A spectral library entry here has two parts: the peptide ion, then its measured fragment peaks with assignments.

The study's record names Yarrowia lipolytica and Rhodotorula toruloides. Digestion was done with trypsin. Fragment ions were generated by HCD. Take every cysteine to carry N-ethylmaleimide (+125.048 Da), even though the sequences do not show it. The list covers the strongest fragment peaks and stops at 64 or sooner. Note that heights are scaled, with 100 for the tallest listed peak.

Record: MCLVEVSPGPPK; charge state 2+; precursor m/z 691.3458
113.618 [2]
130.068 [2]
147.112 [2] "y1"
155.081 [2] "int. PG"
175.090 [5]
178.312 [1]
185.164 [6] "int. LV-CO"
201.069 [8]
201.123 [1] "int. VE-CO"
213.160 [3] "int. LV"
229.095 [2]
229.118 [3] "int. VE"
239.085 [3]
244.166 [6] "y2"
251.150 [1]
287.088 [7]
314.153 [28] "int. CL-CO"
323.208 [3] "y3-H2O"
332.110 [42] "a2"
332.156 [2]
341.218 [22] "y3"
342.103 [1]
342.149 [11] "int. CL"
342.204 [3] "int. LVE"
343.078 [7]
360.065 [2]
360.105 [90] "b2"
397.197 [1]
398.239 [6] "y4"
413.221 [1]
441.218 [7] "int. CLV"
473.189 [57] "b3"
477.282 [2]
489.147 [1]
495.293 [57] "y5"
511.800 [1] "y10++"
544.264 [8] "a4"
545.260 [1]
564.312 [3] "y6-H2O"
570.260 [5] "int. CLVE"
572.257 [8] "b4"
582.325 [38] "y6"
602.234 [1]
625.827 [2] "y11++"
669.329 [2]
673.306 [2] "a5"
674.319 [1]
681.393 [36] "y7"
701.300 [5] "b5"
762.414 [1]
792.427 [8] "y8-H2O"
800.359 [2]
801.384 [1]
810.255 [2]
810.436 [100] "y8"
909.349 [2]
909.504 [83] "y9"
1004.580 [2] "y10-H2O"
1022.339 [2]
1022.588 [64] "y10"
1041.462 [1]
1069.444 [2]
1138.556 [1]
1250.644 [17] "y11"
Assignment confidence: 99%